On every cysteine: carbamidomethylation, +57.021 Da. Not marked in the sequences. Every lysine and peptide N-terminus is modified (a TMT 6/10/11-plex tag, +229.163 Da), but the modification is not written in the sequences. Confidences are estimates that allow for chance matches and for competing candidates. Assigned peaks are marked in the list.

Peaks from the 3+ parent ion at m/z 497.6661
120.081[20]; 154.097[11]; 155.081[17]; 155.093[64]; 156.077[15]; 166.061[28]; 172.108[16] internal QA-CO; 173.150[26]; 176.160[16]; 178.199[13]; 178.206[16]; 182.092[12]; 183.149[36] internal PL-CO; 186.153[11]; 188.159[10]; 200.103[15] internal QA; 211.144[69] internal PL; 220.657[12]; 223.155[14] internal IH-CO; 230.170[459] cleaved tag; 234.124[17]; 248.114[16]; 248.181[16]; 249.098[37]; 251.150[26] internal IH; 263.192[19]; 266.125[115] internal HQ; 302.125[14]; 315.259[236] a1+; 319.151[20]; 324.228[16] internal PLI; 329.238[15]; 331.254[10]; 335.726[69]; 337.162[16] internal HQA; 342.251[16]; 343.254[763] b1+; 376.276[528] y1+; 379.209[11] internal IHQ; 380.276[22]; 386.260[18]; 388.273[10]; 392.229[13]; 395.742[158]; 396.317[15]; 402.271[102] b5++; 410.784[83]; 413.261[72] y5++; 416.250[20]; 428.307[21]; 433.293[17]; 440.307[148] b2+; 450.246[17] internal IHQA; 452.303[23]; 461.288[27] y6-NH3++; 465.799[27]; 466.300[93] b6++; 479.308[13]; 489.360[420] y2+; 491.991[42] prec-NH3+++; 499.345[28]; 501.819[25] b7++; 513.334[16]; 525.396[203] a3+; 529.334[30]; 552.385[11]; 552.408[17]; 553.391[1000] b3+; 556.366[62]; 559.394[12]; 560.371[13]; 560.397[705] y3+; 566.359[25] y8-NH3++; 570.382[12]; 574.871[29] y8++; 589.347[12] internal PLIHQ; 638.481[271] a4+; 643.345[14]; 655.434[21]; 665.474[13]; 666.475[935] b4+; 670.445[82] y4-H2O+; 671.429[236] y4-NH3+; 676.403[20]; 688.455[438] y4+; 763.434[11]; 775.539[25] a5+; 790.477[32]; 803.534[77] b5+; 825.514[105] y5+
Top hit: IPLIHQALK (confidence 0.99)
Modified residues: only the fixed ones; Elemental formula: C65[13C]8H125N15[15N]2O15; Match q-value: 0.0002; From protein: Lysosomal acid glucosylceramidase (Gba1, P17439); Location: 177-185; Measured neutral mass: 1489.976 Da; Order taken from the database: none

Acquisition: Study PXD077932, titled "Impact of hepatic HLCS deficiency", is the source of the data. Species: Mus musculus. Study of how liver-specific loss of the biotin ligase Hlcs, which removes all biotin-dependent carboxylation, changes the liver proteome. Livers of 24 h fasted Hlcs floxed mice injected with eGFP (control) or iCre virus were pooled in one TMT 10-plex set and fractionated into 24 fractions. Sample details: run type: fraction series; material: liver; genotype: Hlcs floxed; time: 24 h fasted; tmt mix: eGFP-injected control and iCre-injected Hlcs liver knockout; fraction: 24. Proteins were digested with trypsin. How were the spectra acquired? On Orbitrap Fusion Lumos, using HCD.